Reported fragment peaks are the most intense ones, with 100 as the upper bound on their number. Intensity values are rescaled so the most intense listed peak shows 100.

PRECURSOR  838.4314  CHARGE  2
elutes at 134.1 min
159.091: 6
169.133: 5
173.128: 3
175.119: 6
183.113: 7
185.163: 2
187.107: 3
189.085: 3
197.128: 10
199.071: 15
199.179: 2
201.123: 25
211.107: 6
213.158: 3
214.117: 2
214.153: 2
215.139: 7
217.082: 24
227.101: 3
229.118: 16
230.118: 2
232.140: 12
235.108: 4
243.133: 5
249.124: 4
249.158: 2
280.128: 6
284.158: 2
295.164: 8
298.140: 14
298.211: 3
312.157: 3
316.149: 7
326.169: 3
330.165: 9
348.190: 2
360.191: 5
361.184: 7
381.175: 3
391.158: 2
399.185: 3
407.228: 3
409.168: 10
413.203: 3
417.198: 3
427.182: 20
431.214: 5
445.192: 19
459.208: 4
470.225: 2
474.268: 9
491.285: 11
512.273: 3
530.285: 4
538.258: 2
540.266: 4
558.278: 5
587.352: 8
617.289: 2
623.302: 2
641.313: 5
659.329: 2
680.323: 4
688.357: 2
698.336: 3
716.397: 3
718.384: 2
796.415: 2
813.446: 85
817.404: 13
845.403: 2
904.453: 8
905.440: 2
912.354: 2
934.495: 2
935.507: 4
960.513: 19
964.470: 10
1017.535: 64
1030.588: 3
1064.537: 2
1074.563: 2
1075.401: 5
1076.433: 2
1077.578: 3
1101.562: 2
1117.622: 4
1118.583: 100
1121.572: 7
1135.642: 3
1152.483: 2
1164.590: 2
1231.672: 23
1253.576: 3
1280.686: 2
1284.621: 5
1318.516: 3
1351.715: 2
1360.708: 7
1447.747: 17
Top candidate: EVSEITGFPEILEGR
Match probability: 99%
Monoisotopic mass: 1674.8465 Da; Cleavages seen: 13 of 14; Observed mass: 1674.848 Da
Marked peaks:
| m/z | ion |
|---|---|
| 1118.583 | y10 |
| 813.446 | y7 |
| 1017.535 | y9 |
| 201.123 | a2 |
| 217.082 | SE internal |
| 1231.672 | y11 |
| 427.182 | b4-H2O |
| 960.513 | y8 |
| 445.192 | b4 |
| 1447.747 | y13 |
| 229.118 | b2 |
| 199.071 | SE-H2O internal |
| 298.140 | b3-H2O |
| 232.140 | y2 |
| 197.128 | IT-H2O internal |
| 330.165 | SEI internal |
| 474.268 | y4 |
| 587.352 | y5 |
| 316.149 | b3 |
| 215.139 | IT internal |
| 1360.708 | y12 |
| 361.184 | y3 |
| 175.119 | y1 |
| 211.107 | b2-H2O |
| 431.214 | SEIT internal |
| 641.313 | b6-H2O |
| 243.133 | EI internal |
| 558.278 | b5 |
| 530.285 | a5 |
| 540.266 | b5-H2O |
| 407.228 | y7++ |
| 187.107 | VS internal |
| 417.198 | a4 |
| 312.157 | SEI-H2O internal |
| 189.085 | SE-CO internal |
| 716.397 | y6 |
| 698.336 | b7-H2O |
| 227.101 | PE internal |
| 659.329 | b6 |
| 1101.562 | y10-NH3 |
| 845.403 | b8-H2O |
| 796.415 | y7-NH3 |

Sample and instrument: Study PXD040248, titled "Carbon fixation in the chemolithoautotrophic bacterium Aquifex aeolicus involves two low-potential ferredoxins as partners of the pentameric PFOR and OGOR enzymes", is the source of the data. The biological source of the sample is Aquifex aeolicus. The sample: strain: VF5; material: cells; medium: SME mineral medium with thiosulfate under H2/CO2; time: late exponential phase; extract: total protein extract (5% SDS), S-Trap digestion. Digestion protease: trypsin. Acquired on Q Exactive with HCD.